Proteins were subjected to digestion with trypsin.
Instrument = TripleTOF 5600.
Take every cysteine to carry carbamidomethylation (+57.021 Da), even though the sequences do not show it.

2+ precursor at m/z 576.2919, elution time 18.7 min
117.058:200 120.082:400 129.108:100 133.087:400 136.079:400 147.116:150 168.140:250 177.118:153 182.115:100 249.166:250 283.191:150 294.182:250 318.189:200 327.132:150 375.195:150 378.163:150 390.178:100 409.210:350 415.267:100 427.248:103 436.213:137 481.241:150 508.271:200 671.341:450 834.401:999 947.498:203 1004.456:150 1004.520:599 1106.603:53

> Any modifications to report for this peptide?
No modifications to list.

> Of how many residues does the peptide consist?
Residues: 9.

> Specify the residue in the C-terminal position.
K (lysine).

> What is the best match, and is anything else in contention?
FGLYYVDFK 99%

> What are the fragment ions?
mz,ion
147.116,y_1+
294.182,y_2+
409.210,y_3+
508.271,y_4+
671.341,y_5+
834.401,y_6+
947.498,y_7+
1004.520,y_8+
481.241,b_4+
327.132,internal-YY
120.082,imm F
136.079,imm Y

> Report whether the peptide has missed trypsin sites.
No, none.

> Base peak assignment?
For m/z 834.401, the assignment is y_6+: the last 6 residues (YYVDFK), charge 1+.

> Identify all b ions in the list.
b4.